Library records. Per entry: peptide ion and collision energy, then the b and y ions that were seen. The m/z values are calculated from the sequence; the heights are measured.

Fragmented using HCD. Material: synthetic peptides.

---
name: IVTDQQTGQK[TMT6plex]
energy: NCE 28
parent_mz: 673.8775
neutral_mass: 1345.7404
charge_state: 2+
moz: [1134.5952, 918.5206, 790.4620, 786.3992, 685.3515, 662.4034, 567.8013, 561.3558, 557.2930, 504.3343, 459.7639, 429.2344, 376.2757, 314.2074, 213.1598]
i: [310, 150, 490, 140, 180, 1000, 530, 880, 180, 200, 120, 80, 640, 120, 390]
annotation: ["y8+", "y6+", "y5+", "b7+", "b6+", "y4+", "y8++", "y3+", "b5+", "y2+", "y6++", "b4+", "y1+", "b3+", "b2+"]

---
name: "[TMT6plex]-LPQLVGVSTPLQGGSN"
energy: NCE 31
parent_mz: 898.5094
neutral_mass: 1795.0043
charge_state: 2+
moz: [1462.8831, 1334.8245, 1124.6876, 1023.6400, 1016.5007, 936.6080, 860.4108, 837.5396, 780.5181, 773.3788, 681.4497, 672.3311, 575.2784, 568.3656, 462.1943, 440.3070, 343.2543, 334.1357, 277.1143, 220.0928, 133.0608]
i: [80, 180, 620, 360, 40, 720, 40, 420, 730, 100, 410, 1000, 30, 190, 330, 10, 440, 150, 50, 140, 160]
annotation: ["b12+", "b11+", "b9+", "b8+", "y11+", "b7+", "y9+", "b6+", "b5+", "y8+", "b4+", "y7+", "y6+", "b3+", "y5+", "b2+", "b1+", "y4+", "y3+", "y2+", "y1+"]

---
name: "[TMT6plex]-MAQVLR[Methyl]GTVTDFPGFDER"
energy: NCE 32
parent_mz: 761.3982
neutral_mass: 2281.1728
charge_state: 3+
moz: [1415.7878, 1340.6117, 1083.4741, 1054.5378, 990.0165, 982.4265, 961.4919, 932.5031, 925.9734, 867.3995, 858.9689, 830.4581, 781.9318, 772.4589, 720.3311, 708.3975, 659.3748, 650.8841, 623.2784, 600.3602, 560.3064, 550.8260, 500.3022, 471.7914, 432.2478, 419.1885, 361.2107, 360.6692, 304.1616, 175.1190]
i: [20, 20, 30, 30, 310, 10, 100, 20, 40, 200, 40, 20, 130, 50, 80, 760, 80, 20, 10, 30, 50, 20, 10, 50, 30, 10, 60, 20, 1000, 180]
annotation: ["b11+", "y12+", "y9+", "b17++", "b16++", "y8+", "y17++", "b15++", "y16++", "y7+", "b14++", "b13++", "b12++", "b5+", "y6+", "b11++", "b4+", "b10++", "y5+", "b9++", "b3+", "b8++", "b7++", "b6++", "b2+", "y3+", "b1+", "y6++", "y2+", "y1+"]

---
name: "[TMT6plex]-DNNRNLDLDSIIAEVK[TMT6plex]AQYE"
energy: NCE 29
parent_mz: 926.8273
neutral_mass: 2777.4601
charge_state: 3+
moz: [1707.9366, 1499.7651, 1479.8257, 1386.6810, 1299.6490, 1279.7096, 1234.6791, 1217.6425, 1170.6498, 1166.6255, 1135.1312, 1095.5884, 1071.5381, 966.5458, 956.5111, 906.9681, 867.4774, 842.4468, 806.9282, 750.3862, 693.8442, 650.3282, 592.8147, 536.2726, 510.2195, 478.7592, 439.1823, 365.1957, 345.1971, 311.1237, 148.0604]
i: [60, 30, 160, 30, 20, 160, 60, 60, 60, 300, 100, 150, 30, 150, 170, 440, 250, 330, 540, 540, 350, 1000, 60, 630, 20, 30, 30, 30, 100, 140, 30]
annotation: ["y13+", "b11+", "y11+", "b10+", "b9+", "y9+", "b18++", "y19++", "b17++", "y8+", "b16++", "y7+", "b7+", "y6+", "b6+", "b14++", "y5+", "b13++", "b12++", "b11++", "b10++", "b9++", "b8++", "b7++", "y4+", "b6++", "y3+", "b4++", "b1+", "y2+", "y1+"]

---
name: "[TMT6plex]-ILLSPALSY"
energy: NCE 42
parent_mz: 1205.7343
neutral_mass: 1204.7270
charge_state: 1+
moz: [824.5443, 656.4544, 569.4224, 456.3383, 343.2543, 269.1132, 182.0812]
i: [20, 140, 330, 930, 1000, 30, 20]
annotation: ["b6+", "b4+", "b3+", "b2+", "b1+", "y2+", "y1+"]

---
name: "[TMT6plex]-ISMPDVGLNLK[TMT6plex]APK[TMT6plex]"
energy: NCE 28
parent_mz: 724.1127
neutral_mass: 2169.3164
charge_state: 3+
moz: [1156.6234, 929.4964, 914.5420, 901.6235, 872.4749, 871.0259, 849.5049, 813.9863, 805.5057, 773.4065, 699.4659, 649.9316, 621.4209, 564.8789, 561.3268, 544.3656, 507.8574, 473.3285, 451.3154, 430.2863, 376.2757, 343.2543]
i: [30, 40, 330, 60, 20, 60, 320, 320, 430, 380, 1000, 110, 70, 210, 260, 210, 130, 470, 140, 130, 70, 400]
annotation: ["b9+", "b7+", "y13++", "y4+", "b6+", "y12++", "b12++", "b11++", "y11++", "b5+", "y9++", "y8++", "y7++", "y6++", "b3+", "y3+", "y5++", "y2+", "y4++", "b2+", "y1+", "b1+"]

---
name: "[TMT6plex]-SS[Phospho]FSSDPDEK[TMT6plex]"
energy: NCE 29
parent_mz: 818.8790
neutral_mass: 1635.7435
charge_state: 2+
moz: [1153.5575, 1132.4397, 1006.4890, 920.3600, 919.4570, 832.4250, 717.3980, 631.2690, 620.3453, 505.3183, 484.2006, 376.2757, 317.2022]
i: [80, 40, 60, 250, 60, 50, 1000, 20, 30, 420, 70, 180, 100]
annotation: ["y8+", "b8+", "y7+", "b6+", "y6+", "y5+", "y4+", "b3+", "y3+", "y2+", "b2+", "y1+", "b1+"]

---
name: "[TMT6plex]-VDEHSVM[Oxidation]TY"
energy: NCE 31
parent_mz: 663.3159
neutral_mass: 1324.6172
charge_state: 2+
moz: [1043.5029, 896.4675, 797.3991, 710.3671, 573.3082, 572.7789, 529.2327, 522.2551, 448.7374, 444.2656, 430.1642, 399.2032, 355.6872, 329.2386, 283.1288, 182.0812]
i: [40, 280, 440, 410, 400, 130, 20, 1000, 350, 360, 170, 950, 350, 30, 120, 70]
annotation: ["b7+", "b6+", "b5+", "b4+", "b3+", "b8++", "y4+", "b7++", "b6++", "b2+", "y3+", "b5++", "b4++", "b1+", "y2+", "y1+"]